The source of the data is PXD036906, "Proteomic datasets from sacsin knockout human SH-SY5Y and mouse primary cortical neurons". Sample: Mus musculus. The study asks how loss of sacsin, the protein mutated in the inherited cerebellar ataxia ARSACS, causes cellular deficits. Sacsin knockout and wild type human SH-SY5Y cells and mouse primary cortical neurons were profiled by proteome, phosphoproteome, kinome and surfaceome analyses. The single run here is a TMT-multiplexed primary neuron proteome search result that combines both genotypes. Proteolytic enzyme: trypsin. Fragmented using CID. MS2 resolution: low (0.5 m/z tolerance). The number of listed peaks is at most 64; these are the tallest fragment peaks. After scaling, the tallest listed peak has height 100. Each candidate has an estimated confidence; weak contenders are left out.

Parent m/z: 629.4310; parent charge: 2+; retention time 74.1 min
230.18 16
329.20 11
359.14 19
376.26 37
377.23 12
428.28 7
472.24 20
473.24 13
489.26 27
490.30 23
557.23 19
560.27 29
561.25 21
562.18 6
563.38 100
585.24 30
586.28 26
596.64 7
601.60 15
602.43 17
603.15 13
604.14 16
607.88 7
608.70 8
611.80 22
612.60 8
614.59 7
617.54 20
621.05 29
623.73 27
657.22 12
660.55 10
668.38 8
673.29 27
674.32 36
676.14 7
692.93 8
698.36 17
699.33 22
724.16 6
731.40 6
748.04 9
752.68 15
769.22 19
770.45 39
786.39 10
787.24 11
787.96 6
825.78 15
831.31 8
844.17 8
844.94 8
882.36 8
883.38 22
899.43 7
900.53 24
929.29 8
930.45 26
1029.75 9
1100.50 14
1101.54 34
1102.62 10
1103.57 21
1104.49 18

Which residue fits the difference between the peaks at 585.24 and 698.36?
A gap of 113.12 fits leucine or isoleucine (L/I), residue mass 113.08.

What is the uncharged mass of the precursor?
1256.847 Da, from (m/z − 1.00728) × 2.

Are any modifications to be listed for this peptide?
Affirmative: a TMT 6/10/11-plex tag on the N-terminus and a TMT 6/10/11-plex tag on K7.

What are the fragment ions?
376.26	y1 +K(+229.16)
489.26	y2 +I
560.27	y3 +A
673.29	y4 +L
786.39	y5 +I
899.43	y6 +L
359.14	b1 +(+229.16)-E
472.24	b2 +L
585.24	b3 +I
698.36	b4 +L
557.23	a3
377.23	y1+i

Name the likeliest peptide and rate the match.
(+229.16)-ELILAIK(+229.16) (highly likely, 95%)

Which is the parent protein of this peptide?
H(+)/Cl(-) exchange transporter 4 (Clcn4, Q61418), residues 640 to 646; the same sequence is also encoded elsewhere (other genes: 1).

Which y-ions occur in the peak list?
y1, y2, y3, y4, y5 and y6.